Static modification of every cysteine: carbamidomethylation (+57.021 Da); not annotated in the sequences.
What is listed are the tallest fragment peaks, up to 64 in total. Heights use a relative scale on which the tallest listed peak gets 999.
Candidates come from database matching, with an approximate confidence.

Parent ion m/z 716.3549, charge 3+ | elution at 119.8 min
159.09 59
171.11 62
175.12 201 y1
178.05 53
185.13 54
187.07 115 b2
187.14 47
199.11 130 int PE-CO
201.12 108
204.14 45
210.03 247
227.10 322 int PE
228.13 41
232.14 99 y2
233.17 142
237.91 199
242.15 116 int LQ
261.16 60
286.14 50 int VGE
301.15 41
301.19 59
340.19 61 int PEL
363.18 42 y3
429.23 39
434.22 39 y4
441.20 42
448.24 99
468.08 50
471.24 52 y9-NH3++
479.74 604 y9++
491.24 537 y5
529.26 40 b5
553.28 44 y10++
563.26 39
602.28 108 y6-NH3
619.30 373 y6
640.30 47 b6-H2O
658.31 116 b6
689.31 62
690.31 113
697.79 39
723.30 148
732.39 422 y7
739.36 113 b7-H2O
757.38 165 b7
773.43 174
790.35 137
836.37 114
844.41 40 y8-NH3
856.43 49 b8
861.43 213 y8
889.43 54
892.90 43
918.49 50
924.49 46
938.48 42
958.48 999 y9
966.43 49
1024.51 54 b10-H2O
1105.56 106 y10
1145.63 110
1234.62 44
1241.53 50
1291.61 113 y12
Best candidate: ADLQTEVVGEFPELQGAMGR (99%)
PTMs: none; Share of listed intensity explained: 66%; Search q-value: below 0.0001; Neutral mass: 2146.043 Da; Stretches of unproven order: A1-D2, L3-T5, G9-E10

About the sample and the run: For digestion, trypsin was used. The peptides were measured on Q Exactive.